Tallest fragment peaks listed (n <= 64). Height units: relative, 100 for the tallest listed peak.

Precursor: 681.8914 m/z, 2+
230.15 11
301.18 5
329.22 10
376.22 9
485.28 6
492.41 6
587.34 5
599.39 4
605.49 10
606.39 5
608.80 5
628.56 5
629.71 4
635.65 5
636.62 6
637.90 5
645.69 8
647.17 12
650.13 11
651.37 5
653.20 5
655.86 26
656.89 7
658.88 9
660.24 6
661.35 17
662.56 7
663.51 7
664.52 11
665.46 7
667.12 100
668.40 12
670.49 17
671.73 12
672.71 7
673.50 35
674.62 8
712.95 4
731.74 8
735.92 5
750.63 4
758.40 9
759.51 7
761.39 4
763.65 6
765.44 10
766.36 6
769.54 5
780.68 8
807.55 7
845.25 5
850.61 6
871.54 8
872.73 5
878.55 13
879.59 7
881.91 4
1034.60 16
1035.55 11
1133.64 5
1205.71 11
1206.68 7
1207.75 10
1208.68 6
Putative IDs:
* (+229.16)-VYLC(+57.02)LPNVR [98%]
Elemental formula: C59[13C]4H104N15[15N]O15S
Precursor mass error: -0.7 ppm
Bonds covered: 5 of 8
Organism: Homo sapiens
Residues whose order the peaks leave open: P6-R9
Fragment matches:
y(4): 485.28
y(6) +C(+57.02)L: 758.40
y(7) +L: 871.54
y(8) +Y: 1034.60
b(1) +(+229.16)-V: 329.22
b(2) +Y: 492.41
b(3) +L: 605.49
b(4) +C(+57.02): 765.44
b(5) +L: 878.55
b(3)-H2O: 587.34
a(1): 301.18
b(3) 13C: 606.39
b(4) 13C: 766.36
y(7) 13C: 872.73
b(5) 13C: 879.59
y(8) 13C: 1035.55

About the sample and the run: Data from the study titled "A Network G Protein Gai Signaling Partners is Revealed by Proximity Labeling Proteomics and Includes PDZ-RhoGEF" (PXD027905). The sample was obtained from Homo sapiens. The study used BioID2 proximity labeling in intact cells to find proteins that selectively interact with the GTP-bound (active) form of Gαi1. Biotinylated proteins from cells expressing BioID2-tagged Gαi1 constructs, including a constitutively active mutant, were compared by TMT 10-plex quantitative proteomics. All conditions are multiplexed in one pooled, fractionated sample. The proteins were cleaved with trypsin. The measurements used Orbitrap Fusion as the mass spectrometer and CID for fragmentation. Expect fragment mass errors of up to 0.5 m/z.